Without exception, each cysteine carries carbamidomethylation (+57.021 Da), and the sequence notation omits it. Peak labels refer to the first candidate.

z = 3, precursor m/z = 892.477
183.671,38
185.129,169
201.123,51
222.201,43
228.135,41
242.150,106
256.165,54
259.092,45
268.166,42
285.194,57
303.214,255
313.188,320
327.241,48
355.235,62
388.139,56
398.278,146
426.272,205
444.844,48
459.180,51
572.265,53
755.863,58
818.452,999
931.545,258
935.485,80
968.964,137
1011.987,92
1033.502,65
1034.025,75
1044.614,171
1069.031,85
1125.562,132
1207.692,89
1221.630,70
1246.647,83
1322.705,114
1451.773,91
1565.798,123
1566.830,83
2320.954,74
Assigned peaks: 303.214 (y(2)), 818.452 (y(7)), 931.545 (y(8)), 1044.614 (y(9)), 1207.692 (y(10)), 1322.705 (y(11)), 1451.773 (y(12)), 1565.798 (y(13)), 1033.502 (y(17)^2+), 1069.031 (y(18)^2+), 1125.562 (y(19)^2+), 185.129 (b(2)), 256.165 (b(3)), 313.188 (b(4)), 426.272 (b(5)), 285.194 (a(4)), 398.278 (a(5)), 228.135 (int LN), 242.150 (int IAG), 259.092 (int EE), 268.166 (int IPG), 355.235 (int IAGI)
Peptide: AIAGIIAEEELNEDYIIPGVFDKR [90%]
Mods: none; Elemental formula: C121H191N29O39; Intensity explained: 76%; Measured neutral mass: 2674.409 Da; Residues whose order the peaks leave open: A1-I2, E8-L11, P18-D22, K23-R24

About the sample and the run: Organisms in this study: Anaerostipes caccae and Pseudoramibacter alactolyticus. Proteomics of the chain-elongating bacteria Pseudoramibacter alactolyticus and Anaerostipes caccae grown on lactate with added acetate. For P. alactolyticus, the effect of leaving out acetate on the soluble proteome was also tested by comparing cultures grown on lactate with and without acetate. The protease used was trypsin. Acquired on Q Exactive with HCD.